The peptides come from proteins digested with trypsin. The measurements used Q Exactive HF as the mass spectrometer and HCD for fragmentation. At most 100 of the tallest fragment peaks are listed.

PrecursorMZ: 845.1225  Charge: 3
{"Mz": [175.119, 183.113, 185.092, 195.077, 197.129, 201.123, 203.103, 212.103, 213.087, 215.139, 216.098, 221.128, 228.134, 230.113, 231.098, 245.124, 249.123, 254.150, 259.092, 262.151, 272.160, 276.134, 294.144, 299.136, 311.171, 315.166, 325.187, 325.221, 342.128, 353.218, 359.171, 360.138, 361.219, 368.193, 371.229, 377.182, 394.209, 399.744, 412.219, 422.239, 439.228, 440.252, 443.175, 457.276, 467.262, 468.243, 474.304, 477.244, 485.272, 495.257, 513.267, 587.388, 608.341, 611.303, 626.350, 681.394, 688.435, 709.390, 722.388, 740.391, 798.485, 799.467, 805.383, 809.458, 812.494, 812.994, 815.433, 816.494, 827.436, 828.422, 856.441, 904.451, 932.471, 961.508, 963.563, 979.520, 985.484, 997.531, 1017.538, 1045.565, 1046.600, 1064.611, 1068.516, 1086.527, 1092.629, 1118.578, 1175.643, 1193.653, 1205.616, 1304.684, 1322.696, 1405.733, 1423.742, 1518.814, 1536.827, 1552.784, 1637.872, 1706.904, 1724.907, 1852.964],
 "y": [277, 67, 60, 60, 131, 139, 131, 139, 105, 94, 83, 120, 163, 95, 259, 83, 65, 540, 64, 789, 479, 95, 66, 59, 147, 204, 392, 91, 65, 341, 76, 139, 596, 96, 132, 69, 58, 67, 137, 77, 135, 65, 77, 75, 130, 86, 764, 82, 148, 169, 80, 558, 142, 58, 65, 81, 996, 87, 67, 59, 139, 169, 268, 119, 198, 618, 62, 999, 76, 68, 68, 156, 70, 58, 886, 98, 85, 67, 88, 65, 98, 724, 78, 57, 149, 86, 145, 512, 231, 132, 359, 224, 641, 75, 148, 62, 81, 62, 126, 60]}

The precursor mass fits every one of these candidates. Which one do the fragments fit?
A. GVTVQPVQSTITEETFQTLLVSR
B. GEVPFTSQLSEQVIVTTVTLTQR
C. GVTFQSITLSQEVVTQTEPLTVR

A, i.e. GVTVQPVQSTITEETFQTLLVSR.

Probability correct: 98%
Peak assignments:
816.494  y7
688.435  y6
963.563  y8
262.151  y2
474.304  y4
1064.611  y9
1423.742  y12
361.219  y3
587.388  y5
1193.653  y10
325.187  int(VQP)
1322.696  y11
175.119  y1
231.098  int(TE)
1405.733  y12-H2O
315.166  int(VQS)
799.467  y7-NH3
228.134  int(VQ)
485.272  b5
1536.827  y13
1175.643  y10-H2O
798.485  y7-H2O
201.123  int(VT)
212.103  int(QT-H2O)
360.138  int(TEE)
412.219  int(PVQS)
1304.684  y11-H2O
203.103  int(TE-CO)
197.129  int(PV)
467.262  b5-H2O
1724.907  y15
221.128  int(TF-CO)
809.458  b8
213.087  int(TE-H2O)
1046.600  y9-H2O
979.520  b10-H2O
276.134  int(FQ)
230.113  int(QT)
215.139  int(TI)
468.243  b5-NH3
245.124  y2-NH3
216.098  int(QS)
681.394  b7
1637.872  y14
513.267  int(PVQST)
359.171  int(TFQ-H2O)
1518.814  y13-H2O
457.276  y4-NH3
377.182  int(TFQ)
399.744  y7-H2O++
183.113  int(VT-H2O)
997.531  b10
626.350  int(PVQSTI)
342.128  int(TEE-H2O)
249.123  int(TF)
259.092  int(EE)
1706.904  y15-H2O
1552.784  b15-H2O
1852.964  y16